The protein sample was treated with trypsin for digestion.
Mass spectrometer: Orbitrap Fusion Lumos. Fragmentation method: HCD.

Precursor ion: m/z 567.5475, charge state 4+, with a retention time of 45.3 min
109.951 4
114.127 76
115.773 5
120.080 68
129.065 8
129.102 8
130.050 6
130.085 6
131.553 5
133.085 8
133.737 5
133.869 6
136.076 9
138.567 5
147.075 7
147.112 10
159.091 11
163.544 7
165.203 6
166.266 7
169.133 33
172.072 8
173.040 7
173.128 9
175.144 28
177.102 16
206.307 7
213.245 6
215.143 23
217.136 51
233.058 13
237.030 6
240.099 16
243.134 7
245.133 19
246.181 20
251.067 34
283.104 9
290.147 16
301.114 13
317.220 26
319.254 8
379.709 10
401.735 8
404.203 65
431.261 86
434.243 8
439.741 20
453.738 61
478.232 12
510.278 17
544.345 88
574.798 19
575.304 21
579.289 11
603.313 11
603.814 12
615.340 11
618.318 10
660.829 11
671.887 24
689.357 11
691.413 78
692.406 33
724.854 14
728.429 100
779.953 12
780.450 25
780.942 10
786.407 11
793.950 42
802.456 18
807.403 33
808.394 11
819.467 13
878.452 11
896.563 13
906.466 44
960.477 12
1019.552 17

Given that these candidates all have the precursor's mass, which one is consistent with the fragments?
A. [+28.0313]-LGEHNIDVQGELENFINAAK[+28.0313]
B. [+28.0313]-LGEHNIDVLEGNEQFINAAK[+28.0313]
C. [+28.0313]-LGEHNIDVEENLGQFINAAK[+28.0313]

B: [+28.0313]-LGEHNIDVLEGNEQFINAAK[+28.0313]. Tally of matched b and y ions: 12 for A, 18 for B and 14 for C.

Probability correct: 90%
Peak labels: 175.144 -> y1, 246.181 -> y2, 317.220 -> y3, 431.261 -> y4, 544.345 -> y5, 691.413 -> y6, 819.467 -> y7, 579.289 -> b5, 290.147 -> b5²⁺, 807.403 -> b7, 404.203 -> b7²⁺, 906.466 -> b8, 453.738 -> b8²⁺, 1019.552 -> b9, 510.278 -> b9²⁺, 574.798 -> b10²⁺, 603.313 -> b11²⁺, 724.854 -> b13²⁺, 114.127 -> a1, 172.072 -> GN internal, 243.134 -> LE internal, 283.104 -> EGN-H2O internal, 301.114 -> EGN internal, 120.080 -> Imm-F, 575.304 -> b10²⁺ 13C, 603.814 -> b11²⁺ 13C